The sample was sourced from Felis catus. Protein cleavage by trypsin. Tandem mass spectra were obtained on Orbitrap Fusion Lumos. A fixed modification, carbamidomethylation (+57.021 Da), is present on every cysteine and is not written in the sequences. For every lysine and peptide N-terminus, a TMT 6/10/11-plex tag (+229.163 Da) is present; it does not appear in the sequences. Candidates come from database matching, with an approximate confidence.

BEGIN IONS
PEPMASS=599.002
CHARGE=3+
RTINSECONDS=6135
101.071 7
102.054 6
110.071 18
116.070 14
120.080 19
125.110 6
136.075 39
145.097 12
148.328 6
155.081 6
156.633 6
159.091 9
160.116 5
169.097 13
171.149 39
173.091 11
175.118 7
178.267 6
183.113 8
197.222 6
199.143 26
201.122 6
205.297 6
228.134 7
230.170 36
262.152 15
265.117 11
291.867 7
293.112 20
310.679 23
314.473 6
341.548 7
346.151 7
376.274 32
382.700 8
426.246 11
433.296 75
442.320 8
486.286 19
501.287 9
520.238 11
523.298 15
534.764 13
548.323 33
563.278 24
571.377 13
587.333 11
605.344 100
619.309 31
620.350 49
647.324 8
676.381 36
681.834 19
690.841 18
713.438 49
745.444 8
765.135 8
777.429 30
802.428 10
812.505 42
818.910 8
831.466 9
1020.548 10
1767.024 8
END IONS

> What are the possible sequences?
AAEVLVYEAPPPPGR - 0.99

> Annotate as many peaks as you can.
620.350,y6
713.438,b5
812.505,b6
136.075,imm. Y
230.170,tag ion
310.679,y6²⁺
262.152,y5²⁺
523.298,y5
426.246,y4
501.287,b3
175.118,y1
102.054,imm. E

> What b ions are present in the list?
b3, b5 and b6.

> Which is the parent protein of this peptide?
Anaphase-promoting complex subunit 2 (TMEM210, A0ABI8AL07), residues 148 to 162.